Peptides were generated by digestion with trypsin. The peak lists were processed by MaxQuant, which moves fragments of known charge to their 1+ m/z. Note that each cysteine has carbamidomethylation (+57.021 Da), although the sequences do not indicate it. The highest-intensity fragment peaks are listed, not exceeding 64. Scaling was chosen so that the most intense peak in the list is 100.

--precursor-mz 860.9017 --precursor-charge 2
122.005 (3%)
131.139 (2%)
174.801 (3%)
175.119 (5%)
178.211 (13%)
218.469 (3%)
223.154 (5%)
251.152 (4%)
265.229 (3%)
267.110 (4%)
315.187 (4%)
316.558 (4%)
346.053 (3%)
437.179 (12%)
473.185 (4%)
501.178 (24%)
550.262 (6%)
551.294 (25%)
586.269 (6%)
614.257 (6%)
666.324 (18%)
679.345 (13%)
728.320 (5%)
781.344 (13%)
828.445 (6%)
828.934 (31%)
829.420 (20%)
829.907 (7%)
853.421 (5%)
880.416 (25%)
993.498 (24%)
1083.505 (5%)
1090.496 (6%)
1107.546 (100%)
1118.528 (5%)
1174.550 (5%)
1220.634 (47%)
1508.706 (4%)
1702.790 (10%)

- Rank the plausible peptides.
    SM[Oxidation]EHINLVDDAASFR (confidence 0.99)

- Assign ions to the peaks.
  y1 = 175.119, int(HI-CO) = 223.154, int(HI) = 251.152, int(EH) = 267.110, b4-CH4SO = 437.179, a4 = 473.185, b4 = 501.178, b5-CH4SO = 550.262, y5 = 551.294, a5 = 586.269, b5 = 614.257, y6 = 666.324, y12++ = 679.345, y7 = 781.344, y8 = 880.416, y9 = 993.498, y10 = 1107.546, y11 = 1220.634